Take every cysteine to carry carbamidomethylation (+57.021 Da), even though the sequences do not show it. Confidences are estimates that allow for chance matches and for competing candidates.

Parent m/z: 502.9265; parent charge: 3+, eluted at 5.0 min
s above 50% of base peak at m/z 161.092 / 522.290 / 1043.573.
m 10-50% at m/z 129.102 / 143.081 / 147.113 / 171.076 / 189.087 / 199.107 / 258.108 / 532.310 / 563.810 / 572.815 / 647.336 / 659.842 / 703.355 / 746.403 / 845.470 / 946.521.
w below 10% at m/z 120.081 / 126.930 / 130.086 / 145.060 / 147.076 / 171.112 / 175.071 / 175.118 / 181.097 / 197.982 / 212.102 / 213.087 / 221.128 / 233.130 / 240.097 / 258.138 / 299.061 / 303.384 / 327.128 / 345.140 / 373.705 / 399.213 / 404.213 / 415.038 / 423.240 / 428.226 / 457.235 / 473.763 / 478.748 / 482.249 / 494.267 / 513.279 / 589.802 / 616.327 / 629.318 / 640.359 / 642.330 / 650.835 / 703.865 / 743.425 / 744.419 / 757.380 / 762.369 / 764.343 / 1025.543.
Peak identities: 147.113 -> y1 +K; 404.213 -> y3 +QE; 532.310 -> y4 +K; 647.336 -> y5 +D; 746.403 -> y6 +V; 373.705 -> y6++; 845.470 -> y7 +V; 423.240 -> y7++; 946.521 -> y8 +T; 473.763 -> y8++; 1043.573 -> y9 +P; 522.290 -> y9++; 572.815 -> y10++ +T; 616.327 -> y11++ +S; 659.842 -> y12++ +S; 703.355 -> y13++ +S; 189.087 -> b2 +TS; 129.102 -> y1-H2O; 130.086 -> y1-NH3; 563.810 -> y10-H2O++; 650.835 -> y12-H2O++; 171.076 -> b2-H2O; 258.108 -> b3-H2O; 345.140 -> b4-H2O; 161.092 -> a2; 147.076 -> int. SS-CO; 171.112 -> int. TP-CO; 175.071 -> int. SS; 181.097 -> int. TP-H2O; 199.107 -> int. TP
Hits:
* TSSSTPTVVDKQEK	99%
Modifications: none | Backbone bonds with an ion: 12 of 13 | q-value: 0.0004 | Protein match: NADH dehydrogenase [ubiquinone] iron-sulfur protein 4, mitochondrial (NDUFS4, A0A2B4RCT3) | Position in protein: 35-48 | Precursor neutral mass: 1505.758 Da | Specificity: one end was not made by the enzyme | Residues the ladder does not order: Q12-E13

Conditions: Protein cleavage by trypsin. How were the ions fragmented? By HCD.